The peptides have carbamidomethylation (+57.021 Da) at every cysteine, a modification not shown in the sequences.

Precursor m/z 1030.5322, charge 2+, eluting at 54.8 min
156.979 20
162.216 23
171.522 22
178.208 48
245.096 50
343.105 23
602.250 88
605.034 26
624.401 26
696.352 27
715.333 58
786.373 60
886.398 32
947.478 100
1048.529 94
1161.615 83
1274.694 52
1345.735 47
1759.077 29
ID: [Delta:H(2)C(2)]-AM[Oxidation]LEDIAILTGGTVISEER
How sure: 40%
Precursor neutral mass: 2059.050 Da
Assigned peaks: {"y9": 947.48, "y10": 1048.53, "y11": 1161.62, "y12": 1274.69, "y13": 1345.74, "b2": 245.10, "b5": 602.25, "b6": 715.33, "b7": 786.37}

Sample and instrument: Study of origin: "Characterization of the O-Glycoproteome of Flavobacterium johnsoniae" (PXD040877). Source organism: Flavobacterium johnsoniae UW101. The sample: strain: UW101; extract: SDS-PAGE gel bands, trypsin digest. Digested with trypsin. The instrument in this experiment was Orbitrap Fusion Lumos.